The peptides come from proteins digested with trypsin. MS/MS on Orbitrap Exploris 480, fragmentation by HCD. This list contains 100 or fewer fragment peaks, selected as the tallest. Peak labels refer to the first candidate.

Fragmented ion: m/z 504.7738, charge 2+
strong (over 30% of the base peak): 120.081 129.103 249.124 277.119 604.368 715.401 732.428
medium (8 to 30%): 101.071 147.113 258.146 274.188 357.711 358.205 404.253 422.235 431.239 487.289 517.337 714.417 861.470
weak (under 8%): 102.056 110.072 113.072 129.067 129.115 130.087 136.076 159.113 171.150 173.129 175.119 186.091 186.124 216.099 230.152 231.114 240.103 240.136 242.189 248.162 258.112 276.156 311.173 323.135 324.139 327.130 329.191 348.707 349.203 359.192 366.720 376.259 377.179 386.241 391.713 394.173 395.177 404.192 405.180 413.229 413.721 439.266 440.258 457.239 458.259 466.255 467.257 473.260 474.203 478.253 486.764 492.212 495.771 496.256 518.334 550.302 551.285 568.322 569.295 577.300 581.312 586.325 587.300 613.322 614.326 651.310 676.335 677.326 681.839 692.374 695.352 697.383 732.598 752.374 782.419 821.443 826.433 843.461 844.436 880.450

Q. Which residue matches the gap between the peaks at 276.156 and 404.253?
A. With a residue mass of 128.095, lysine (K) matches the gap of 128.097.

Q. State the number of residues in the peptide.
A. It has 8 residues.

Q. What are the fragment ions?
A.
| m/z | ion |
|---|---|
| 101.071 | imm. Q |
| 102.056 | imm. E |
| 120.081 | imm. F |
| 129.103 | y1-H2O |
| 130.087 | y1-NH3 |
| 147.113 | y1 |
| 216.099 | int. QS |
| 242.189 | int. IK |
| 249.124 | a2 |
| 258.112 | int. EQ |
| 258.146 | y2-H2O |
| 276.156 | y2 |
| 277.119 | b2 |
| 357.711 | y6-H2O(2+) |
| 358.205 | y6-NH3(2+) |
| 366.720 | y6(2+) |
| 386.241 | y3-H2O |
| 404.253 | y3 |
| 405.180 | b3 |
| 422.235 | y7-H2O(2+) |
| 431.239 | y7(2+) |
| 474.203 | b4-H2O |
| 492.212 | b4 |
| 495.771 | parent-H2O(2+) |
| 496.256 | parent-NH3(2+) |
| 517.337 | y4 |
| 604.368 | y5 |
| 714.417 | y6-H2O |
| 715.401 | y6-NH3 |
| 732.428 | y6 |
| 843.461 | y7-H2O |
| 861.470 | y7 |

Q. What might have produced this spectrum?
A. FEQSIKEK
Estimated probability: 0.99

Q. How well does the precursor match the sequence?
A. Calculation gives m/z 504.7717, hence an error of +4.2 ppm.

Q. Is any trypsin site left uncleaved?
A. Cleavage did not occur after K6; the total is 1.

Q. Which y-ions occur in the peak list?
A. y1, y2, y3, y4, y5, y6 and y7.